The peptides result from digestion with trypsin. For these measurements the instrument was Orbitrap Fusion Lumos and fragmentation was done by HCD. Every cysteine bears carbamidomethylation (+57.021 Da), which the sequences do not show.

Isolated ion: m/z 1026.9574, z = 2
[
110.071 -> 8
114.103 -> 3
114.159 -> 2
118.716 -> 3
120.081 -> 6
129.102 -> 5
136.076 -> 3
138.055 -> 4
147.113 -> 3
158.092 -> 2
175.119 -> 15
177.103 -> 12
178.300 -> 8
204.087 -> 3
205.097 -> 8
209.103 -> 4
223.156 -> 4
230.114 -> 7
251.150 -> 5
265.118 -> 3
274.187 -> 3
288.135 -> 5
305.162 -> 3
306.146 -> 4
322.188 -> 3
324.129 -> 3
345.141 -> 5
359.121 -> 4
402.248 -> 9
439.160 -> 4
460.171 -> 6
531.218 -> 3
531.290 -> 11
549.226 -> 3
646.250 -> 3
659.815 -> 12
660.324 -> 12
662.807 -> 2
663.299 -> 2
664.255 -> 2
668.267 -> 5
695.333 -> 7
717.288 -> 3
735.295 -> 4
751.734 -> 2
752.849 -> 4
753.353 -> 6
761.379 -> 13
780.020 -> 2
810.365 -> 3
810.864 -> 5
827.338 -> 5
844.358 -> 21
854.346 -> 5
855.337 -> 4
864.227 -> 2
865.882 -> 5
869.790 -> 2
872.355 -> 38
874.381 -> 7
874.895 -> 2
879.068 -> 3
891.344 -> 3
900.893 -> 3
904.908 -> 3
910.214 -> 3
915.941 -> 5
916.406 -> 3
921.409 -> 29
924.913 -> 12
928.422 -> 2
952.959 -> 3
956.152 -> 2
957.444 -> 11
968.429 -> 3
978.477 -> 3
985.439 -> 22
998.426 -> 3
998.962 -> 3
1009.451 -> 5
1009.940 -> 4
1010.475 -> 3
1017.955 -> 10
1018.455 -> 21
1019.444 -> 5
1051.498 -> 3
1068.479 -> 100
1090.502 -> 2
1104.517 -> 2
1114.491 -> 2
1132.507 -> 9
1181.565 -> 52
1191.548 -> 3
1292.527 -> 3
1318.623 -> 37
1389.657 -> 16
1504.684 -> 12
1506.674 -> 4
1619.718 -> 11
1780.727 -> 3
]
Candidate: GFTQDDAHIFCTEEQVR, probability 0.99
Modifications: only the fixed ones
Chemical formula: C87H129N25O31S
Precursor mass error: -0.2 ppm
Share of listed intensity explained: 83%
Backbone bonds with an ion: 15 of 16
Order taken from the database: G1-F2
Fragment assignments: 175.119 (y1); 274.187 (y2); 402.248 (y3); 531.290 (y4); 660.324 (y5); 761.379 (y6); 921.409 (y7); 1068.479 (y8); 1181.565 (y9); 1318.623 (y10); 659.815 (y10²⁺); 1389.657 (y11); 695.333 (y11²⁺); 1504.684 (y12); 752.849 (y12²⁺); 1619.718 (y13); 810.365 (y13²⁺); 874.381 (y14²⁺); 924.913 (y15²⁺); 205.097 (b2); 306.146 (b3); 549.226 (b5); 664.255 (b6); 735.295 (b7); 872.355 (b8); 985.439 (b9); 1132.507 (b10); 1292.527 (b11); 158.092 (y1-NH3); 865.882 (y14-NH3²⁺); 916.406 (y15-NH3²⁺); 288.135 (b3-H2O); 531.218 (b5-H2O); 646.250 (b6-H2O); 717.288 (b7-H2O); 854.346 (b8-H2O); 855.337 (b8-NH3); 1114.491 (b10-H2O); 177.103 (a2); 844.358 (a8); 957.444 (a9); 1104.517 (a10); 1017.955 (precursor-H2O²⁺); 1018.455 (precursor-NH3²⁺); 209.103 (int(AH)); 223.156 (int(HI-CO)); 230.114 (int(TQ)); 251.150 (int(HI)); 322.188 (int(AHI)); 324.129 (int(DAH)); 345.141 (int(TQD)); 359.121 (int(QDD)); 439.160 (int(DDAH)); 460.171 (int(TQDD)); 110.071 (imm H); 120.081 (imm F); 753.353 (y12²⁺ isotope); 810.864 (y13²⁺ isotope)